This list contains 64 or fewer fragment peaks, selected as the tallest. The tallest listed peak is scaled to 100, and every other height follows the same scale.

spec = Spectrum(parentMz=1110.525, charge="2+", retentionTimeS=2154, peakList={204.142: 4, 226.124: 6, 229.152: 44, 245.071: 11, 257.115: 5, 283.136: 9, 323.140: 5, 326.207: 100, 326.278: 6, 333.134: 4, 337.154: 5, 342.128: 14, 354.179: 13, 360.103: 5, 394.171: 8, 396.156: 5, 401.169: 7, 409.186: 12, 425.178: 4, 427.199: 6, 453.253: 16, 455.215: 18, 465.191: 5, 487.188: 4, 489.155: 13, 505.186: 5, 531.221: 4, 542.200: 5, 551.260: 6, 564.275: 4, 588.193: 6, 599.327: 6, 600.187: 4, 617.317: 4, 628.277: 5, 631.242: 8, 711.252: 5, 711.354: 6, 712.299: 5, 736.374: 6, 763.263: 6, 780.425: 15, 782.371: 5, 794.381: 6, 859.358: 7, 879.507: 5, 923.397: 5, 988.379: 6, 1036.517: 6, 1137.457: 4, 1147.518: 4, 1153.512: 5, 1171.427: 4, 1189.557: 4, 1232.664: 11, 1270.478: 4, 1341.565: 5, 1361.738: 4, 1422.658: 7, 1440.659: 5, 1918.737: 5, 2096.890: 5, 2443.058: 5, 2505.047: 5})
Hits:
#1 DEDEVAAEEPNAAVPDEIPPL - firm, 99%
Mods: none
Elemental formula: C95H146N22O39
Cleavages seen: 11 of 20
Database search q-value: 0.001
Protein match: Heat shock protein HSP 90-beta (HSP90AB1, P08238)
Location: 691-711
Measured neutral mass: 2219.035 Da
Explained peaks:
229.152 y2 +PL
326.207 y3 +P
780.425 y7
879.507 y8 +V
1232.664 y12
1361.738 y13 +E
245.071 b2 +DE
360.103 b3 +D
489.155 b4 +E
588.193 b5 +V
859.358 b8 +AAE
988.379 b9 +E
1270.478 b12 +PNA
1341.565 b13 +A
1440.659 b14 +V
712.299 b7-H2O
1422.658 b14-H2O
342.128 int. PDE
354.179 int. PNAA
401.169 int. AAEE
453.253 int. PNAAV
455.215 int. PDEI

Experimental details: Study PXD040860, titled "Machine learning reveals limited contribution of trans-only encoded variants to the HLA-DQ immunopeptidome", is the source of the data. Species of origin: Homo sapiens. Sample conditions: run type: fraction series; strain: IHW09023; material: HLA-homozygous B lymphoblastoid cells; medium: RPMI with 15% fetal bovine serum and sodium pyruvate; extract: HLA-DQ-bound peptides (SPVL3 antibody affinity eluate); fraction: RP-HPLC fraction 23. A protease was not used on the sample before the peptides were measured. Acquired on TripleTOF 5600.